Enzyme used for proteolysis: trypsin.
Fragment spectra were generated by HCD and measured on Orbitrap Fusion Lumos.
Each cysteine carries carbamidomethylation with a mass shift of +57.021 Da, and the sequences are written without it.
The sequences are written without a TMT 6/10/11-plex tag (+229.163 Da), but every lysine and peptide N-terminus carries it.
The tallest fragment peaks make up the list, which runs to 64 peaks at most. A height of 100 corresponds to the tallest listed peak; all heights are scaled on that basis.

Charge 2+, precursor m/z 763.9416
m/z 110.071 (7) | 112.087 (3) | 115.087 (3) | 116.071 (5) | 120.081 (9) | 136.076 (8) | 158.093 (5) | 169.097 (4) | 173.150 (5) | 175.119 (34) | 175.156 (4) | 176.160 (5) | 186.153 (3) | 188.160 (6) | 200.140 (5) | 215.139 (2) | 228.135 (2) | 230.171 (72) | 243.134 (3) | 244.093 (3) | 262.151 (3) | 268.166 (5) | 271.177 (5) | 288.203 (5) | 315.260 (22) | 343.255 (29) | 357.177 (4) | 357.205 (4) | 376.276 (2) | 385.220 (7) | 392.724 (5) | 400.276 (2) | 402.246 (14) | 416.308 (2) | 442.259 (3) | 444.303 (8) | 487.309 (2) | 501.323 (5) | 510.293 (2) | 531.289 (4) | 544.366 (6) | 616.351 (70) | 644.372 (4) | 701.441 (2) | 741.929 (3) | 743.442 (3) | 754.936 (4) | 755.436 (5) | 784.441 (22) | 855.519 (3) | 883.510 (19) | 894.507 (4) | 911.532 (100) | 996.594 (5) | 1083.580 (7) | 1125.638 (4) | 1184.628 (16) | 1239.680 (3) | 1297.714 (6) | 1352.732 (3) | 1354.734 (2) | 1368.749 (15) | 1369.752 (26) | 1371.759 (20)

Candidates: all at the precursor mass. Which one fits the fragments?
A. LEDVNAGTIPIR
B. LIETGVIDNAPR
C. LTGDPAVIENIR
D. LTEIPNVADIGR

Best fit: C
Number of matched b and y ions: 6 for A, 7 for B, 18 for C and 8 for D.

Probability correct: 0.99
Interpreted peaks: 112.087 [imm. R-17] | 158.093 [y1-17] | 169.097 [int PA] | 175.119 [y1] | 200.140 [int NI-28] | 215.139 [int IE-28] | 228.135 [int NI] | 230.171 [whole tag] | 243.134 [int IE] | 244.093 [int EN] | 268.166 [int PAV] | 271.177 [y2-17] | 288.203 [y2] | 315.260 [a1] | 343.255 [b1] | 357.177 [int IEN] | 385.220 [y3-17] | 402.246 [y3] | 416.308 [a2] | 444.303 [b2] | 501.323 [b3] | 510.293 [int PAVIE] | 531.289 [y4] | 616.351 [b4] | 644.372 [y5] | 743.442 [y6] | 754.936 [parent-18^2+] | 755.436 [parent-18^2+ isotope] | 784.441 [b6] | 855.519 [a7] | 883.510 [b7] | 894.507 [y8-17] | 911.532 [y8] | 996.594 [b8] | 1083.580 [y10] | 1125.638 [b9] | 1184.628 [y11] | 1239.680 [b10]